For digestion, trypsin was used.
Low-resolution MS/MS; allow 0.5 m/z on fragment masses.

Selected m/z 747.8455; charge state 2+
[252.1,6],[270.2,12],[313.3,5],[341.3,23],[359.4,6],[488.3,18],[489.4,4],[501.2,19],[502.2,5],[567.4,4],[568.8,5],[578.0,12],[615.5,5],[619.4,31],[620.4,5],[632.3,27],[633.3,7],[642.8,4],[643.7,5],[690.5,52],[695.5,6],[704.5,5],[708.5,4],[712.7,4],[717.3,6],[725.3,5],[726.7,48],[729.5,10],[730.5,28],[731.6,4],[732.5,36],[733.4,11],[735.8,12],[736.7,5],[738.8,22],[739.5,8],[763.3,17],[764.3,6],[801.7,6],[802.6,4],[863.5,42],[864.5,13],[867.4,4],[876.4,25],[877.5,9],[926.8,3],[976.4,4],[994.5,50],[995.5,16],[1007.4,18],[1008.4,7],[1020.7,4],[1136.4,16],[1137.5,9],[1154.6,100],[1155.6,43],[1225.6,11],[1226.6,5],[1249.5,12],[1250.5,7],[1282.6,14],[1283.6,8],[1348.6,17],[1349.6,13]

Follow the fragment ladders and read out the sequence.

Given a precursor m/z of 747.8455 and a charge of 2+, the neutral mass equals 1493.676 Da.

y ions in order from the C-terminus, measured from water plus a proton (19.018):
y? 359.4: +340.4 = a stretch that the mass alone does not identify
y? 488.3: +128.9 = E
y? 619.4: +131.1 = M
y? 732.5: +113.1 = L/I
y? 863.5: +131.0 = M
y? 994.5: +131.0 = M
y? 1154.6: +160.1 = C(+57.02)
y? 1225.6: +71.0 = A
y? 1282.6: +57.0 = G
The gap from the last y ion to the whole peptide (MH+) is 212.1, which corresponds to perhaps D + P, or L/I + V (order unknown)

b-ion series, N-terminus onward, starting at 1.007 (a proton):
b? 270.2: +269.2 = perhaps L/I + R (order unknown)
b? 501.2: +231.0 = perhaps A + C(+57.02) (order unknown)
b? 632.3: +131.1 = M
b? 763.3: +131.0 = M
b? 876.4: +113.1 = L/I
b? 1007.4: +131.0 = M
b? 1136.4: +129.0 = E
b? 1249.5: +113.1 = L/I
b? 1348.6: +99.1 = V
How far from the last b ion to MH+ minus water? 128.1 = K/Q

Sequence with mass gaps: (212.1 Da)GAC[Carbamidomethyl]MMLMELV(K/Q). I and L are not distinguished.

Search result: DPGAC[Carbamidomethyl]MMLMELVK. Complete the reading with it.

DP accounts for the 212.1 gap (calc. 212.080).
Total: 1493.675 Da calculated, 1493.676 Da from the precursor.

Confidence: 0.99
Peak labels: b3-H2O (252.1) | b3 (270.2) | a4 (313.3) | b4 or y3-H2O (341.3) | y3 (359.4) | y4 (488.3) | y4 M+1 (489.4) | b5 (501.2) | b5 M+1 (502.2) | y9++ (578.0) | y5 (619.4) | y5 M+1 (620.4) | b6 (632.3) | b6 M+1 (633.3) | y12++ (690.5) | y6 (732.5) | y6 M+1 (733.4) | prec-H2O++ (738.8) | b7 (763.3) | b7 M+1 (764.3) | y7 (863.5) | y7 M+1 (864.5) | b8 (876.4) | b8 M+1 (877.5) | y8-H2O (976.4) | y8 (994.5) | y8 M+1 (995.5) | b9 (1007.4) | b9 M+1 (1008.4) | b10 (1136.4) | b10 M+1 (1137.5) | y9 (1154.6) | y9 M+1 (1155.6) | y10 (1225.6) | y10 M+1 (1226.6) | b11 (1249.5) | b11 M+1 (1250.5) | y11 (1282.6) | y11 M+1 (1283.6) | b12 (1348.6) | b12 M+1 (1349.6)